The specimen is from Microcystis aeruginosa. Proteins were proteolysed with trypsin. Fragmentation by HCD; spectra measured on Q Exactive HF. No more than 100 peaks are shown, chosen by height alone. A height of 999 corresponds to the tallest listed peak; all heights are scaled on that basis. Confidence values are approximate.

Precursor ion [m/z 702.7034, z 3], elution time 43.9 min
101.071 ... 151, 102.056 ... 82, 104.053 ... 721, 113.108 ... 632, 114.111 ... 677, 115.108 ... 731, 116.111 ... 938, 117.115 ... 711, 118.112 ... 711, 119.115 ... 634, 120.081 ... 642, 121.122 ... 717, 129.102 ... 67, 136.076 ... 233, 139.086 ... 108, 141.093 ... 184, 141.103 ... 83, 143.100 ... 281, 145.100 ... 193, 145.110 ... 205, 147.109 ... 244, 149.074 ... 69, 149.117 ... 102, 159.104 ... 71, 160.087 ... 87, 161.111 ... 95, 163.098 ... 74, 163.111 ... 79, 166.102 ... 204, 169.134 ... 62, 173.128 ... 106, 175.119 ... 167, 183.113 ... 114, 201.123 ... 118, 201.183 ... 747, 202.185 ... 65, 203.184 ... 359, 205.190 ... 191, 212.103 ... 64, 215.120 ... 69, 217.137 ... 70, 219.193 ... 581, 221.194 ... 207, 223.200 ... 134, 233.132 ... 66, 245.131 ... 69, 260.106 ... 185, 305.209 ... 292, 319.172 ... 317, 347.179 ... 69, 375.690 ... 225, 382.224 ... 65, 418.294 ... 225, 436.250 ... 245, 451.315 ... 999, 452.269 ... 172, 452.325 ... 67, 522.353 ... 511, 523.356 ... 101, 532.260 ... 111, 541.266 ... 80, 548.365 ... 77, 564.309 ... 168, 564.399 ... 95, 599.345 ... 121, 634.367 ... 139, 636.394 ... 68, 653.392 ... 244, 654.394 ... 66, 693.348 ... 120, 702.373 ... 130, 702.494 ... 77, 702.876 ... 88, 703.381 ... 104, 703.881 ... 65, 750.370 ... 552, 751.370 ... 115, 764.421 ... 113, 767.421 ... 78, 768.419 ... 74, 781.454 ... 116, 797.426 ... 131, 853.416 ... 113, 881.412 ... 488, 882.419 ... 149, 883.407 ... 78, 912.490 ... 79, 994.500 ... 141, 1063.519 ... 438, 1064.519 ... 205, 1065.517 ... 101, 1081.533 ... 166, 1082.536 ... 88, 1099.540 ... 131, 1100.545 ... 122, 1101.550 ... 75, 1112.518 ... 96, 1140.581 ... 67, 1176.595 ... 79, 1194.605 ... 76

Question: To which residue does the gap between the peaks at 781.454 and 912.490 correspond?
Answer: That is a gap of 131.036, so it matches methionine (M) (residue mass 131.040).

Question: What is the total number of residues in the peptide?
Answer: 13 amino acid residues.

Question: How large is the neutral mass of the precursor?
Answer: (m/z − 1.00728) × 3 = 2105.088 Da.

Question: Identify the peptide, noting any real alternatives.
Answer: (+304.21)-MQEGMLSLMQMAK(+304.21) [0.99]

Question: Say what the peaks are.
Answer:
- 101.071: imm Q
- 102.056: imm E
- 104.053: imm M
- 113.108: tag reporter
- 114.111: tag reporter
- 115.108: tag reporter
- 116.111: tag reporter
- 117.115: tag reporter
- 118.112: tag reporter
- 119.115: tag reporter
- 121.122: tag reporter
- 305.209: whole tag
- 436.250: b1
- 451.315: y1
- 522.353: y2
- 523.356: y2 M+1
- 564.309: b2
- 653.392: y3
- 654.394: y3 M+1
- 693.348: b3
- 750.370: b4
- 751.370: b4 M+1
- 764.421: y4-NH3
- 781.454: y4
- 853.416: a5
- 881.412: b5
- 882.419: b5 M+1
- 912.490: y5
- 994.500: b6
- 1063.519: b7-H2O
- 1064.519: b7-H2O M+1
- 1065.517: b7-H2O M+2
- 1081.533: b7
- 1082.536: b7 M+1
- 1176.595: b8-H2O
- 1194.605: b8

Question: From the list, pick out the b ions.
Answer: b1, b2, b3, b4, b5, b6, b7 and b8.

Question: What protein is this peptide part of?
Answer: Acetyl-coenzyme A carboxylase carboxyl transferase subunit beta (accD, B0JI13), residues 173 to 185.

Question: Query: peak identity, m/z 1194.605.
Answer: Identity of m/z 1194.605: b8 - the first 8 residues (MQEGMLSL), charge 1+.